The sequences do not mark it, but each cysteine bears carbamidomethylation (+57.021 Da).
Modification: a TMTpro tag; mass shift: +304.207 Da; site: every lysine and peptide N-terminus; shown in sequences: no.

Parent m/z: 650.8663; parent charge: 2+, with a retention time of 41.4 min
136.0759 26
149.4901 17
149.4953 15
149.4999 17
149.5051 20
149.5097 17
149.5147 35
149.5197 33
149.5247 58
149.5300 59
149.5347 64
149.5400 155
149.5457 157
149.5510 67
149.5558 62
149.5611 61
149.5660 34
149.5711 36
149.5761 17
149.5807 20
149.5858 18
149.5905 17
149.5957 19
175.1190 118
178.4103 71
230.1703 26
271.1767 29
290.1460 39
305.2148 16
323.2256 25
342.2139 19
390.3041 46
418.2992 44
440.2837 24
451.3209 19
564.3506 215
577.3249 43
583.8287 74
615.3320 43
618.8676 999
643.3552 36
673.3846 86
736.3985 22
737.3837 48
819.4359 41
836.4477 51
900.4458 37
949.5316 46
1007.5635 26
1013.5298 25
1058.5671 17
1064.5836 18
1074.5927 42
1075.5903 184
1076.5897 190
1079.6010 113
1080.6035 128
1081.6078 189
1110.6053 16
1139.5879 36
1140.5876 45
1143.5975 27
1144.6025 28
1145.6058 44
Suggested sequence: LM[Oxidation]GDYLLR (probable)
Modified residues: oxidation on M2; Elemental formula: C52[13C]7H98N12[15N]2O16S; Monoisotopic mass: 1299.7181 Da; Bonds covered: 6 of 7; Observed mass: 1299.718 Da
Fragment matches:
136.0759 26 imm Y
149.4901 17 ?
149.4953 15 ?
149.4999 17 ?
149.5051 20 ?
149.5097 17 ?
149.5147 35 ?
149.5197 33 ?
149.5247 58 ?
149.5300 59 ?
149.5347 64 ?
149.5400 155 ?
149.5457 157 ?
149.5510 67 ?
149.5558 62 ?
149.5611 61 ?
149.5660 34 ?
149.5711 36 ?
149.5761 17 ?
149.5807 20 ?
149.5858 18 ?
149.5905 17 ?
149.5957 19 ?
175.1190 118 y1
178.4103 71 ?
230.1703 26 ?
271.1767 29 y2-NH3
290.1460 39 ?
305.2148 16 intact tag
323.2256 25 ?
342.2139 19 ?
390.3041 46 a1
418.2992 44 b1
440.2837 24 ?
451.3209 19 ?
564.3506 215 y4
577.3249 43 ?
583.8287 74 ?
615.3320 43 ?
618.8676 999 p-CH4SO^2
643.3552 36 ?
673.3846 86 b4-CH4SO
736.3985 22 y6
737.3837 48 b4
819.4359 41 y7-CH4SO
836.4477 51 b5-CH4SO
900.4458 37 b5
949.5316 46 b6-CH4SO
1007.5635 26 ?
1013.5298 25 b6
1058.5671 17 ?
1064.5836 18 ?
1074.5927 42 ?
1075.5903 184 ?
1076.5897 190 ?
1079.6010 113 ?
1080.6035 128 ?
1081.6078 189 ?
1110.6053 16 ?
1139.5879 36 ?
1140.5876 45 ?
1143.5975 27 ?
1144.6025 28 ?
1145.6058 44 ?

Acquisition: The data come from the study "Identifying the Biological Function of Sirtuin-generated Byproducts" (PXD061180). Sample origin: Homo sapiens. The digesting enzyme was trypsin. Fragmentation by HCD; spectra measured on Orbitrap Fusion Lumos.